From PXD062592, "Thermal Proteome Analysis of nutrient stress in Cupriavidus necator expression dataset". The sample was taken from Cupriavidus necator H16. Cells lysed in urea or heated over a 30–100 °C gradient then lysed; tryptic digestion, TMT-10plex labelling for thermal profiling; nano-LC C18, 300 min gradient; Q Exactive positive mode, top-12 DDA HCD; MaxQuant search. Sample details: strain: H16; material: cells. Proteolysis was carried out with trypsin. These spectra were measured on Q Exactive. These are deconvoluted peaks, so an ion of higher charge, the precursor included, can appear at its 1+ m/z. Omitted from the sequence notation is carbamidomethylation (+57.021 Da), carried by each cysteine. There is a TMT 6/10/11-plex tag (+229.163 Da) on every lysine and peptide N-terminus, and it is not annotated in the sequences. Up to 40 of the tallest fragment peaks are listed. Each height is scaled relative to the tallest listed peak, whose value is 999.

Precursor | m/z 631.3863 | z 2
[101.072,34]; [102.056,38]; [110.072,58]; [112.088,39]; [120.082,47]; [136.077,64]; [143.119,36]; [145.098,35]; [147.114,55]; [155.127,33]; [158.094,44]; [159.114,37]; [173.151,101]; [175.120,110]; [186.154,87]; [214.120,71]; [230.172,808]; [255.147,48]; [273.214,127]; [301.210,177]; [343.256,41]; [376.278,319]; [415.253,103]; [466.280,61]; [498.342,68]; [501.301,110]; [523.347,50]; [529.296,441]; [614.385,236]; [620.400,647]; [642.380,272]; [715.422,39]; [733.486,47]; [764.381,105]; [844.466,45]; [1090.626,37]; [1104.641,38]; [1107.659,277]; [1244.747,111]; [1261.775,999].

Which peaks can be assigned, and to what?
Imm-F at 120.082; cleaved tag at 230.172; a1 at 273.214; b1 at 301.210; y1 at 376.278; b2 at 415.253; a3 at 501.301; y2 at 523.347; b3 at 529.296; a4 at 614.385; y3 at 620.400; b4 at 642.380; y4 at 733.486; p at 1261.775

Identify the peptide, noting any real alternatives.
* ANNIPFK 0.99

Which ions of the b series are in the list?
b1, b2, b3 and b4.